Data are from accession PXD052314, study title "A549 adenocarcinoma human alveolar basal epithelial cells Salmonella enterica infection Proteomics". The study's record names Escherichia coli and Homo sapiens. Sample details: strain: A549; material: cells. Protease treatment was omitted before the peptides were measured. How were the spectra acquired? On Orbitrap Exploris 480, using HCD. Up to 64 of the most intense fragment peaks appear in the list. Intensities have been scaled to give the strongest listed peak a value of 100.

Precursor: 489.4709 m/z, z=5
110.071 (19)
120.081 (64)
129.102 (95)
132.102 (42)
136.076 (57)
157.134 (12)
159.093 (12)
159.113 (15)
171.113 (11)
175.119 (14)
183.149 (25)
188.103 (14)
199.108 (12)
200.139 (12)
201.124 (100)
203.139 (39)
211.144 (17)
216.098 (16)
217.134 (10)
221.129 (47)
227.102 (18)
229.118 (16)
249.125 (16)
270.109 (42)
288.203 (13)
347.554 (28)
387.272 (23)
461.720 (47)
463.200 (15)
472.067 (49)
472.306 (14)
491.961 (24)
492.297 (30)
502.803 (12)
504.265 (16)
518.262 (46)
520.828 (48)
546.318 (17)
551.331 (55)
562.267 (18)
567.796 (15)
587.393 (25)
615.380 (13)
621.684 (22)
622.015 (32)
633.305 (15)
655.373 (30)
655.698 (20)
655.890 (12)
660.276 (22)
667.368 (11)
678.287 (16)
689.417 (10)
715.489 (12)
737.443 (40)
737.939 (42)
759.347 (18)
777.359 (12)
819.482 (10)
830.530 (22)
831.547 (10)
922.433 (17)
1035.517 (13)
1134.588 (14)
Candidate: SVFHHWQIVPGDPLDKSIVIR, probability 99%
Elemental formula: C114H175N31O29
Theoretical neutral mass: 2442.3172 Da
Mass error: +0.4 ppm
Intensity explained: 34%
Bonds covered: 11 of 20
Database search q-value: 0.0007
Protein: 116 kDa U5 small nuclear ribonucleoprotein component (EFTUD2, Q15029)
Labelled peaks:
110.071 (19) <imm H>
120.081 (64) <imm F>
129.102 (95) <?>
132.102 (42) <?>
136.076 (57) <?>
157.134 (12) <?>
159.093 (12) <imm W>
159.113 (15) <a2>
171.113 (11) <?>
175.119 (14) <y1>
183.149 (25) <?>
188.103 (14) <?>
199.108 (12) <?>
200.139 (12) <?>
201.124 (100) <?>
203.139 (39) <?>
211.144 (17) <?>
216.098 (16) <?>
217.134 (10) <?>
221.129 (47) <?>
227.102 (18) <?>
229.118 (16) <?>
249.125 (16) <?>
270.109 (42) <int. PGD>
288.203 (13) <y2>
347.554 (28) <y9(3+)>
387.272 (23) <y3>
461.720 (47) <b7(2+)>
463.200 (15) <?>
472.067 (49) <y20(5+)>
472.306 (14) <y8(2+)>
491.961 (24) <?>
492.297 (30) <?>
502.803 (12) <?>
504.265 (16) <?>
518.262 (46) <b8(2+)>
520.828 (48) <y9(2+)>
546.318 (17) <?>
551.331 (55) <?>
562.267 (18) <?>
567.796 (15) <b9(2+)>
587.393 (25) <y5>
615.380 (13) <?>
621.684 (22) <?>
622.015 (32) <?>
633.305 (15) <?>
655.373 (30) <y12(2+)>
655.698 (20) <?>
655.890 (12) <?>
660.276 (22) <?>
667.368 (11) <?>
678.287 (16) <?>
689.417 (10) <?>
715.489 (12) <y6>
737.443 (40) <?>
737.939 (42) <?>
759.347 (18) <?>
777.359 (12) <?>
819.482 (10) <?>
830.530 (22) <?>
831.547 (10) <?>
922.433 (17) <b7>
1035.517 (13) <b8>
1134.588 (14) <b9>